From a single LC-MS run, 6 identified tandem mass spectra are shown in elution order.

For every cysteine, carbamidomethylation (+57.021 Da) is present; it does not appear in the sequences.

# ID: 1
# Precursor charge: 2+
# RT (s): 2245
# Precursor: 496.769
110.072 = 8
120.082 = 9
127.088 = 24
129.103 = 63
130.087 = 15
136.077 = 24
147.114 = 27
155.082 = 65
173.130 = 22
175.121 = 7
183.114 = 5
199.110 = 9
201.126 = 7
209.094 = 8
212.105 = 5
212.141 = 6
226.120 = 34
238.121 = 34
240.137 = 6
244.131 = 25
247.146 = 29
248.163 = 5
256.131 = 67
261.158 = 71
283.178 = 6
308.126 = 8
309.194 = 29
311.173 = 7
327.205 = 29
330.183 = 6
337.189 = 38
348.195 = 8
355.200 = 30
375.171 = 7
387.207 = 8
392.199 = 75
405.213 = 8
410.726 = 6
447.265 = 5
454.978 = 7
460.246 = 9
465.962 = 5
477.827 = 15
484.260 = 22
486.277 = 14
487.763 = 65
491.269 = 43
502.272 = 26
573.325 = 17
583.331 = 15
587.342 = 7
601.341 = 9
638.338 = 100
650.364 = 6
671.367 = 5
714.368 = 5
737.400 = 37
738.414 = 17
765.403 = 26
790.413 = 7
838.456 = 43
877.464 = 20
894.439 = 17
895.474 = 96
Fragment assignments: y1 +K (147.114); y2 +N (261.158); y3 +M (392.199); y4 +V (491.269); y5 +F (638.338); y6 +V (737.400); y7 +T (838.456); y8 +G (895.474); b2 +PG (155.082); b3 +T (256.131); b4 +V (355.200); b5 +F (502.272); b6 +V (601.341); y1-H2O (129.103); y1-NH3 (130.087); y2-NH3 (244.131); y3-NH3 (375.171); y7-H2O 2+ (410.726); y8-H2O (877.464); b3-H2O (238.121); b4-H2O (337.189); b5-H2O (484.260); b6-H2O (583.331); b7-H2O (714.368); a2 (127.088); a4 (327.205); precursor-H2O 2+ (487.763); internal-TV-CO (173.130); internal-TV-H2O (183.114); internal-TV (201.126); internal-VF (247.146); internal-TVF-H2O (330.183); internal-TVF (348.195); internal-GTVF (405.213); internal-TVFV (447.265); F immonium (120.082)
Top candidate: PGTVFVMNK
Reliability: secure
Observed mass: 991.523 Da

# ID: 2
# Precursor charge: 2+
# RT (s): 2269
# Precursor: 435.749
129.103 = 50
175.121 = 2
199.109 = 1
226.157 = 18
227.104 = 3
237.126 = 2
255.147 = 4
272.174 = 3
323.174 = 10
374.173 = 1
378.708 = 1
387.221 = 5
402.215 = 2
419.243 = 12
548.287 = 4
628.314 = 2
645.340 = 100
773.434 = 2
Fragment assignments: y1 +R (175.121); y2 +P (272.174); y3 +F (419.243); y4 +E (548.287); y5 +P (645.340); y5 2+ (323.174); y6 +K (773.434); y6 2+ (387.221); b2 +PK (226.157); y2-NH3 (255.147); y3-NH3 (402.215); y5-NH3 (628.314); y6-NH3 2+ (378.708); internal-PE-CO (199.109); internal-PE (227.104); internal-PEF (374.173)
Top candidate: PKPEFPR
Reliability: secure
Observed mass: 869.483 Da

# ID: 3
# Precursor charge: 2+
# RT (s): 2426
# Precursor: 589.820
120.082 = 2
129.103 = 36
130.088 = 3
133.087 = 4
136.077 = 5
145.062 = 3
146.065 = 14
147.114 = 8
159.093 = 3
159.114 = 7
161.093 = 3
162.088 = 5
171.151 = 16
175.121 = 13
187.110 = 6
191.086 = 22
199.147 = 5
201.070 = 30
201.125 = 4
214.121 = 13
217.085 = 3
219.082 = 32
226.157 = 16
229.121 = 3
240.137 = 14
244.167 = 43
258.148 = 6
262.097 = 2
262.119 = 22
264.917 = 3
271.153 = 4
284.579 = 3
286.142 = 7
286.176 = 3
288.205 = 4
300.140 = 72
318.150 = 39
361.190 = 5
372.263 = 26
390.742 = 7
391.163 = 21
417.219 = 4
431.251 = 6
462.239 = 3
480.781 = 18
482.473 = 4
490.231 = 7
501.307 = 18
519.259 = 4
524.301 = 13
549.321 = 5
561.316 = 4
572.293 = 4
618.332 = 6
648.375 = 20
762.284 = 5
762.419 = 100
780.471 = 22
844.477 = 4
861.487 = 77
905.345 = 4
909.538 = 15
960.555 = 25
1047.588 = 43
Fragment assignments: y1 +K (147.114); y2 +P (244.167); y3 +K (372.263); y4 +E (501.307); y5 +F (648.375); y6 +N (762.419); y7 +V (861.487); y7 2+ (431.251); y8 +V (960.555); y8 2+ (480.781); y9 +S (1047.588); y9 2+ (524.301); b2 +MS (219.082); b3 +V (318.150); b4 +V (417.219); y1-H2O (129.103); y1-NH3 (130.088); y2-H2O (226.157); b2-H2O (201.070); b3-H2O (300.140); a2 (191.086); internal-SV-CO (159.114); internal-VV-CO (171.151); internal-SV (187.110); internal-VV (199.147); internal-VN (214.121); internal-EK-H2O (240.137); internal-EK (258.148); internal-NF (262.119); internal-SVV (286.176); internal-VNF (361.190); internal-NFE (391.163); internal-VNFE (490.231); internal-NFEK (519.259); F immonium (120.082)
Top candidate: MSVVNFEKPK
Reliability: secure
Observed mass: 1177.625 Da

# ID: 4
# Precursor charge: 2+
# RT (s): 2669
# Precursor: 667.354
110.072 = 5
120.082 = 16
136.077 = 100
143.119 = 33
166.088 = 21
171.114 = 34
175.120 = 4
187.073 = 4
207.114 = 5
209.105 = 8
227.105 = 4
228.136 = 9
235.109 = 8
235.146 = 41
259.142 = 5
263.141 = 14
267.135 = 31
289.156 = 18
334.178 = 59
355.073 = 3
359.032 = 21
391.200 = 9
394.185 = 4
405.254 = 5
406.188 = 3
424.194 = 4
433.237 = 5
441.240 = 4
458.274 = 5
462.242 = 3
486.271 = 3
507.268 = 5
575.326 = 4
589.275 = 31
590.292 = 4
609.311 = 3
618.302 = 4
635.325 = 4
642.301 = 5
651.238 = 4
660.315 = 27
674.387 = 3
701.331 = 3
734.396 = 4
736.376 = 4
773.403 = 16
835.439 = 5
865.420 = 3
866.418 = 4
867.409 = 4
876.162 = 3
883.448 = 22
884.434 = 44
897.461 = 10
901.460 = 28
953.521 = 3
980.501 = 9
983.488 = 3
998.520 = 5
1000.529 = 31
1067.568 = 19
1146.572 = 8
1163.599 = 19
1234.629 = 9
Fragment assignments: y1 +F (166.088); y2 +T (267.135); y5 +HGQ (589.275); y6 +A (660.315); y7 +L (773.403); y8 +Q (901.460); y9 +V (1000.529); y10 +Y (1163.599); y11 +A (1234.629); b2 +VA (171.114); b3 +Y (334.178); b6 +VQL (674.387); b10 (1067.568); y6-H2O (642.301); y8-H2O (883.448); y8-NH3 (884.434); y10-NH3 (1146.572); y11-NH3 2+ (609.311); b8-NH3 2+ (433.237); a2 (143.119); internal-AY-CO (207.114); internal-AH (209.105); internal-VQ (228.136); internal-AY (235.109); internal-YV-CO (235.146); internal-YV (263.141); internal-YVQ (391.200); internal-AHGQ (394.185); internal-HGQT (424.194); H immonium (110.072); F immonium (120.082); Y immonium (136.077)
Top candidate: VAYVQLAHGQTF
Reliability: secure
Observed mass: 1332.693 Da

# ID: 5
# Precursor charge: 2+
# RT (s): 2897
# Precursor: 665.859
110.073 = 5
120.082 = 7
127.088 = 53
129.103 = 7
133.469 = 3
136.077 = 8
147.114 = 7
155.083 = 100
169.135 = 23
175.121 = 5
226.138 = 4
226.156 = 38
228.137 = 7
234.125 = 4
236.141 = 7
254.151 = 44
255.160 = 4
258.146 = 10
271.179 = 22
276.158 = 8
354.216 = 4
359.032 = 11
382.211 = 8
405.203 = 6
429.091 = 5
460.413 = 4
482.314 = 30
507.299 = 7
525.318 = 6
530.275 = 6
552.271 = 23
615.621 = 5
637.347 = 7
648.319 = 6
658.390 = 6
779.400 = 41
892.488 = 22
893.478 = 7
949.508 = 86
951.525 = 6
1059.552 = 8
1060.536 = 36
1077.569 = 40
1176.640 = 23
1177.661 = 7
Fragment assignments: y1 +K (147.114); y2 +Q(+0.98) (276.158); y3 +E (405.203); y4 +F (552.271); y6 +IN (779.400); y7 +I (892.488); y8 +G (949.508); y9 +Q (1077.569); y10 +V (1176.640); y11 2+ +P (637.347); b2 +GP (155.083); b3 +V (254.151); b4 +Q (382.211); y1-H2O (129.103); y2-H2O (258.146); y9-H2O (1059.552); y9-NH3 (1060.536); y9-H2O 2+ (530.275); b3-H2O (236.141); a2 (127.088); a3 (226.156); a4 (354.216); internal-VQ (228.137); F immonium (120.082)
Top candidate: GPVQGIINFEQ(+0.98)K
Reliability: secure
Observed mass: 1329.703 Da

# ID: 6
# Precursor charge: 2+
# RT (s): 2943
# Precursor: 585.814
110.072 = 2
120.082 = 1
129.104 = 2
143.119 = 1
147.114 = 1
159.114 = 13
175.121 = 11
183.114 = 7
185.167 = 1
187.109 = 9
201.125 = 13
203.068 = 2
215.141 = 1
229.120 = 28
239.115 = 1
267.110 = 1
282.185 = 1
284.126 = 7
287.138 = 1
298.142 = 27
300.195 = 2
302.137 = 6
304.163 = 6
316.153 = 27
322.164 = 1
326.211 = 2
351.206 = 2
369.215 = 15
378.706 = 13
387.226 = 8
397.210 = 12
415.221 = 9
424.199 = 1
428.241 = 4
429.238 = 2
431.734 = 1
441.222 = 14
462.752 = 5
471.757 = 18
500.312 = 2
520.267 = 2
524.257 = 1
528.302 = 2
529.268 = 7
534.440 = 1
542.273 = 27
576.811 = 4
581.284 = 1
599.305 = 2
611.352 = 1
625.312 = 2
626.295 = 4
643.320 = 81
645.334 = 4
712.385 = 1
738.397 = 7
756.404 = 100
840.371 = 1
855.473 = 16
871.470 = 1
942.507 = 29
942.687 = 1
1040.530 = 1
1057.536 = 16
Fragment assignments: y1 +R (175.121); y2 +E (304.163); y3 +H (441.222); y4 +T (542.273); y5 +T (643.320); y5 2+ (322.164); y6 +L (756.404); y6 2+ (378.706); y7 +V (855.473); y7 2+ (428.241); y8 +S (942.507); y8 2+ (471.757); y9 +D (1057.536); y9 2+ (529.268); b2 +LD (229.120); b3 +S (316.153); b4 +V (415.221); b5 +L (528.302); y2-NH3 (287.138); y3-NH3 (424.199); y4-H2O (524.257); y5-H2O (625.312); y5-NH3 (626.295); y6-H2O (738.397); y8-H2O 2+ (462.752); y9-H2O 2+ (520.267); b3-H2O (298.142); b4-H2O (397.210); a2 (201.125); a4 (387.226); a5 (500.312); precursor-H2O 2+ (576.811); internal-SV-CO (159.114); internal-SV (187.109); internal-DS (203.068); internal-LT (215.141); internal-TH (239.115); internal-HE (267.110); internal-SVL-H2O (282.185); internal-DSV-H2O (284.126); internal-SVL (300.195); internal-DSV (302.137); H immonium (110.072)
Top candidate: LDSVLTTHER
Reliability: secure
Observed mass: 1169.613 Da

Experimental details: Taxonomy: Homo sapiens. Fragmentation = HCD.